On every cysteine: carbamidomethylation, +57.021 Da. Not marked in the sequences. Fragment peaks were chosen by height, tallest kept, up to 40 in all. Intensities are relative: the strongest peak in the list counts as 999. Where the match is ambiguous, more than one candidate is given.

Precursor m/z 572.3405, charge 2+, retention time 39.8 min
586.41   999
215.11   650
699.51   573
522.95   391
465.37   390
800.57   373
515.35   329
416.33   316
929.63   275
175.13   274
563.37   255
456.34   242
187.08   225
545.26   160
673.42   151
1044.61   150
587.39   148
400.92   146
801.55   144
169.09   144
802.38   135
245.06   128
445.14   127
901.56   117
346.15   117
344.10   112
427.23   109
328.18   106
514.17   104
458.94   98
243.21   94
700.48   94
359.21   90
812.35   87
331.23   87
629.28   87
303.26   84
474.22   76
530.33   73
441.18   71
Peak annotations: y1 +R (175.13); y2 +K (303.26); y3 +I (416.33); y4 +V (515.35); y5 +A (586.41); y6 +L (699.51); y7 +T (800.57); y7 2+ (400.92); y8 +E (929.63); y8 2+ (465.37); y9 +D (1044.61); y9 2+ (522.95); b2 +VD (215.11); b3 +E (344.10); b4 +T (445.14); b6 +LA (629.28); y8-H2O 2+ (456.34); b4-H2O (427.23); a2 (187.08); a5 (530.33); prec-H2O 2+ (563.37); y5 isotope (587.39); y6 isotope (700.48); y7 isotope (801.55)
What it could be: {"VDETLAVIKR": "99%"}
Modifications: none
Chemical formula: C50H90N14O16
Calculated mass: 1142.6659 Da
Error: +0.5 ppm
Share of listed intensity explained: 79%
Backbone bonds with an ion: 9 of 9
Observed mass: 1142.666 Da

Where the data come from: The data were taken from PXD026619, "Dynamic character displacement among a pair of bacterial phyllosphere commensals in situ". The study covers Rhizobium sp. Leaf68 and Sphingomonas sp. Leaf257. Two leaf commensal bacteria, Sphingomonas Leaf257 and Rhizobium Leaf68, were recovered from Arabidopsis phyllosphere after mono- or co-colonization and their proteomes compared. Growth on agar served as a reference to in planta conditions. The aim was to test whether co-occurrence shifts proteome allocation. Digestion of the proteins employed trypsin. Instrument: Orbitrap Fusion, HCD. Expect fragment mass errors of up to 0.5 m/z.